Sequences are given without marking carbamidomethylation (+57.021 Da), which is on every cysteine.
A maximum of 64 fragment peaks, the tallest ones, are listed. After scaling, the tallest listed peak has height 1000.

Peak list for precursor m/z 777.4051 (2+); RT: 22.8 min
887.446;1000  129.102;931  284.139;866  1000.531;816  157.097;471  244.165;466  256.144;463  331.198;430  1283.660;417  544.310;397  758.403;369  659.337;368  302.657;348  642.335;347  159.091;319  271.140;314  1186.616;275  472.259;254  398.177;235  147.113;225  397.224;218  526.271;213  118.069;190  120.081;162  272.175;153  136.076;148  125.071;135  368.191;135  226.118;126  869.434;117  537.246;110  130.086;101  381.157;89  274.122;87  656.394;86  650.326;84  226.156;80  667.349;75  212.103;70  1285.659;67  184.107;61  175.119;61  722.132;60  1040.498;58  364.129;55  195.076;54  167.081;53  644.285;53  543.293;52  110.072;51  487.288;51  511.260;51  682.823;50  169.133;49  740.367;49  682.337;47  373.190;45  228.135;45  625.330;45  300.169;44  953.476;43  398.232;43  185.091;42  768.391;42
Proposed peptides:
* GVNPWIEVDGGVSPK - 0.99
Mods: none; Calculated mass: 1552.7886 Da; Intensity explained: 77%; Backbone bonds with an ion: 12 of 14; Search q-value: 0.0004; Protein: ribulose-phosphate 3-epimerase (LOC100826802, I1H9A1); Protein's organism: Brachypodium distachyon; Measured neutral mass: 1552.796 Da; Residues whose order the peaks leave open: G1-V2, G11-V12
Ions assigned:
mz,ion
129.102,a2
130.086,y1-NH3
147.113,y1
157.097,b2
159.091,imm W
167.081,int. SP-H2O
184.107,int. NP-CO
185.091,int. SP
212.103,int. NP
226.156,y2-H2O
244.165,y2
256.144,int. PW-CO
271.140,b3
272.175,int. WI-CO
284.139,int. PW
300.169,int. WI
331.198,y3
368.191,b4
397.224,int. PWI
487.288,y5
537.246,b5-NH3
544.310,y6
625.330,int. PWIEV
642.335,y12^2
650.326,b6-NH3
659.337,y7
667.349,b6
758.403,y8
768.391,parent-H2O^2
869.434,y9-H2O
887.446,y9
1000.531,y10
1186.616,y11
1283.660,y12

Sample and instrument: Taxon: Brachypodium distachyon. Recorded for this sample: material: leaf; health: healthy; extract: co-immunoprecipitation eluate, in-gel trypsin digest. The protease here was trypsin. Fragment spectra were generated by HCD and measured on Q Exactive HF.